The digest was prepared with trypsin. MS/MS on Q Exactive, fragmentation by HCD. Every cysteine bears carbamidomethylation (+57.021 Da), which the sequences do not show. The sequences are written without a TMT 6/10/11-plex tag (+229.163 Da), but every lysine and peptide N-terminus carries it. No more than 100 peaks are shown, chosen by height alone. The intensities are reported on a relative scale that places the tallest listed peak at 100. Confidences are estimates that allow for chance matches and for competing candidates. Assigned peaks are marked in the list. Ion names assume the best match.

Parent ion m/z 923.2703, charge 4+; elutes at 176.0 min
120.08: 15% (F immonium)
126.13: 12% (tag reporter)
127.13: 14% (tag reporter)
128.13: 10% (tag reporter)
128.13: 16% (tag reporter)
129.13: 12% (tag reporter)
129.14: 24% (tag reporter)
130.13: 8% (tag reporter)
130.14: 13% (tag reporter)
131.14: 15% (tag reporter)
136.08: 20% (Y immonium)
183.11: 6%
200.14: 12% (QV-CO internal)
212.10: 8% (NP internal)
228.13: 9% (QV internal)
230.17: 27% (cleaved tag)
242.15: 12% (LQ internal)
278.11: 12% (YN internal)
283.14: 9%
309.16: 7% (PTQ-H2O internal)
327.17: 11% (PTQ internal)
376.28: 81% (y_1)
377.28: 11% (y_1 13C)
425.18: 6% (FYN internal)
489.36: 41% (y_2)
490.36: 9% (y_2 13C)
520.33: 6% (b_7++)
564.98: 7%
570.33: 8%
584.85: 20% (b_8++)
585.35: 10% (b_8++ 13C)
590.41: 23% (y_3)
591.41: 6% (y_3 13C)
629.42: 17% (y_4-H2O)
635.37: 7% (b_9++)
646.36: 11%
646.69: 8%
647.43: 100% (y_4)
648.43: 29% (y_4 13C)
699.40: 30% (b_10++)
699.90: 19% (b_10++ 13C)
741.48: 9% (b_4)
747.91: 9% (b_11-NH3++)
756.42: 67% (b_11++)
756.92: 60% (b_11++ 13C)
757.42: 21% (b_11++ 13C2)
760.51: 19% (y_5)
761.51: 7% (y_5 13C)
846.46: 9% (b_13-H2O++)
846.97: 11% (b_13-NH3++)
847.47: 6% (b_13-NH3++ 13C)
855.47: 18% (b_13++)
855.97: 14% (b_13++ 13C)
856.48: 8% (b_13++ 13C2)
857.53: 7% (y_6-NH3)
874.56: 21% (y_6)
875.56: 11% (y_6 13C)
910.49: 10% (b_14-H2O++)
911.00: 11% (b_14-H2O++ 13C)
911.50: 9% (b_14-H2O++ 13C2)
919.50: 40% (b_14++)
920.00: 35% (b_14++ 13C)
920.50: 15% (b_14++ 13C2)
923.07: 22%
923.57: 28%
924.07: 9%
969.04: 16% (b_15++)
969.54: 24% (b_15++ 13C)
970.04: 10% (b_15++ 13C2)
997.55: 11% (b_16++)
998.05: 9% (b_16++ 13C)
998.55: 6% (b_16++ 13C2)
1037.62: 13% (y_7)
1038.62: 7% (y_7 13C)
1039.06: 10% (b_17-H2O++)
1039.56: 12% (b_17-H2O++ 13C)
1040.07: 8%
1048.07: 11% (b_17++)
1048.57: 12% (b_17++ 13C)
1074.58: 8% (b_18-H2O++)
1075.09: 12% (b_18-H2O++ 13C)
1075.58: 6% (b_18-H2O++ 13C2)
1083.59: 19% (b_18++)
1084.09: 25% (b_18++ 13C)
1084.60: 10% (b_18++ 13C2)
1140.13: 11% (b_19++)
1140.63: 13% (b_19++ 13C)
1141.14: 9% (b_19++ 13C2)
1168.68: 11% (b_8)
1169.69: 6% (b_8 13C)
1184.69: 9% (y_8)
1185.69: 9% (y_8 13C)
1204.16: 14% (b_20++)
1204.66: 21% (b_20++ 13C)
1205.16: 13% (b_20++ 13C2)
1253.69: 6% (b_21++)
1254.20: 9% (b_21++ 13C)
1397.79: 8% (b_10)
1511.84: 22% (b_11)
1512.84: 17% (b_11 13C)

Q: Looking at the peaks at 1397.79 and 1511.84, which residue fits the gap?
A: The peaks are 114.05 apart, matching asparagine (N) with residue mass 114.04.

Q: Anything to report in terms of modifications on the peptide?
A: The answer is no.

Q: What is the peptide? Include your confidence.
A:
- RLLEQGLETQNPTQVGTALQVFYNLGTLK, 99%